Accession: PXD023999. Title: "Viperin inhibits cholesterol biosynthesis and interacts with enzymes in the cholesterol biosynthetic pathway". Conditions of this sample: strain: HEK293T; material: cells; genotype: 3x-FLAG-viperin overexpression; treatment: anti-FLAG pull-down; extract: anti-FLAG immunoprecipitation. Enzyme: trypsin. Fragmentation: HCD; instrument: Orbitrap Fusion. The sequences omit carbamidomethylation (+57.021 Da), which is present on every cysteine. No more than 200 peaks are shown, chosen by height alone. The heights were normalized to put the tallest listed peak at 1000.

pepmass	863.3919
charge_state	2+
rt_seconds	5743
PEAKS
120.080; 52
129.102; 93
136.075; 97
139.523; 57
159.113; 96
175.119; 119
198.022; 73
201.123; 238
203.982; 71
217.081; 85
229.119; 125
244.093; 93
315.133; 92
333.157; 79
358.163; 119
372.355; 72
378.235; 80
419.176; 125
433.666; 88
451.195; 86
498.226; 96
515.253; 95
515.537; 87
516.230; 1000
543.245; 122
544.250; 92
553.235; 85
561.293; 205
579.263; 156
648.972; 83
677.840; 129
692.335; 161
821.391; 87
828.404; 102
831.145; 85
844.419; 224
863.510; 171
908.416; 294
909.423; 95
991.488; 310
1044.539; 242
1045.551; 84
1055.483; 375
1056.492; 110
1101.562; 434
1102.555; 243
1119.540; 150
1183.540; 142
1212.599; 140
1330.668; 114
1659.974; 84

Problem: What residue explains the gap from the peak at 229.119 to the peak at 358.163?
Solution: The match is glutamate (E): gap 129.044, residue mass 129.043.

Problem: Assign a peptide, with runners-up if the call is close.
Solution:
#1 DLENAQFSEIQM(ox)ER (confident, 99%)

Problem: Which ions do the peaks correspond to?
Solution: 120.080 immonium F; 175.119 y1; 201.123 a2; 229.119 b2; 315.133 int ENA; 358.163 b3; 451.195 y3; 543.245 b5; 544.250 b5 isotope; 579.263 y4; 692.335 y5; 821.391 y6; 844.419 y7-CH4SO; 908.416 y7; 909.423 y7 isotope; 991.488 y8-CH4SO; 1055.483 y8; 1056.492 y8 isotope; 1119.540 y9-CH4SO; 1183.540 y9

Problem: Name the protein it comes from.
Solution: Thiol S-methyltransferase TMT1B (TMT1B, Q6UX53), residues 211 to 224.